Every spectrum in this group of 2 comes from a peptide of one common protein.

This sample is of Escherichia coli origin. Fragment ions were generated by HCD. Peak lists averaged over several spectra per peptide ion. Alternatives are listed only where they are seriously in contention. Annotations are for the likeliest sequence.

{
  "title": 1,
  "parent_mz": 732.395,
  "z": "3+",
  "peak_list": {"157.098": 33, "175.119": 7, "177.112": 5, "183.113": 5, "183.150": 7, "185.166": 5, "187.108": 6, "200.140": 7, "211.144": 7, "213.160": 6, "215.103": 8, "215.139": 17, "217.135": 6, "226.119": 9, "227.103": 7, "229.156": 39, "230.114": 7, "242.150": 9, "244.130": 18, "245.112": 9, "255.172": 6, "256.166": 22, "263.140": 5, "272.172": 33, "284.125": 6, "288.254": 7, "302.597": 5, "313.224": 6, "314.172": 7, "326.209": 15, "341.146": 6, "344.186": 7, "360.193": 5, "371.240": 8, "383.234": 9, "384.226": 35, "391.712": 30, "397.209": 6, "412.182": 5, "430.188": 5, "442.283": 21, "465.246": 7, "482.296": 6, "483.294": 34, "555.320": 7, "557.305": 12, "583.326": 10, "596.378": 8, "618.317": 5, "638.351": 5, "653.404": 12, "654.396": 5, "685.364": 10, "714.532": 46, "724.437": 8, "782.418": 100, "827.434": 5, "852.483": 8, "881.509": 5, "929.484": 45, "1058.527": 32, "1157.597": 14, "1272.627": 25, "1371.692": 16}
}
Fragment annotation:
175.12: y1 +R
272.17: y2 +P
371.24: y3 +V
557.31: y5 +DA
685.36: y6 +Q
782.42: y7 +P
391.71: y7^2
929.48: y8 +F
465.25: y8^2
1058.53: y9 +E
1157.60: y10 +V
213.16: b2 +IV
185.17: a2
313.22: a3
242.15: internal IGA
341.15: internal PQD
412.18: internal PQDA
Top candidate: IVQVIGAVVD[+43.9898]VEFPQDAVPR, very high

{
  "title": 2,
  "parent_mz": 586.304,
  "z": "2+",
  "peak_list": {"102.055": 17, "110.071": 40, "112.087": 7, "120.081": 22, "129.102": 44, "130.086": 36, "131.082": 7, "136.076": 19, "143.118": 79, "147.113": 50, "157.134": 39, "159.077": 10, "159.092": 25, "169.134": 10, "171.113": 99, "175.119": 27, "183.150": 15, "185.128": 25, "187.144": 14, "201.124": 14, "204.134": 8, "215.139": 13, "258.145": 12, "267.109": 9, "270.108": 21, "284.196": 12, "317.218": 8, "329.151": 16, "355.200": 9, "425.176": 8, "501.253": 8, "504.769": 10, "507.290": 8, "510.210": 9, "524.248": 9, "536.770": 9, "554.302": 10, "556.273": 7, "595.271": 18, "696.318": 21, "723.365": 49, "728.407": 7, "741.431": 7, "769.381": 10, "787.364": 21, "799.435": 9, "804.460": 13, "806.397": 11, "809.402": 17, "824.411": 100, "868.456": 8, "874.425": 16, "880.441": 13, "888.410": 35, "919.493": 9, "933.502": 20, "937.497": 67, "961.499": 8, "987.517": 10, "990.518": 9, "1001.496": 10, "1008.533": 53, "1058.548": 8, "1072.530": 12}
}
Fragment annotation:
147.11: y1 +K
787.36: y7
888.41: y8 +T
1001.50: y9 +L
501.25: y9^2
1072.53: y10 +A
536.77: y10^2
171.11: b2 +VA
284.20: b3 +L
129.10: y1-H2O
130.09: y1-NH3
723.37: y7-CH4SO
824.41: y8-CH4SO
937.50: y9-CH4SO
1008.53: y10-CH4SO
504.77: y10-CH4SO^2
961.50: b10-CH4SO
143.12: a2
554.30: parent-CH4SO^2
Top candidate: VALTGLTM[+15.9949]AEK + a sodium ion in place of a proton (+21.982 Da) (site open), very high

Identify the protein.
ATP synthase subunit beta (atpD, P0ABB4).

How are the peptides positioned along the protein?
IVQVIGAVVDVEFPQDAVPR (6-25), VALTGLTMAEK (220-230).

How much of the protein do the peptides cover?
Sequence coverage: 31/460 residues, 7%.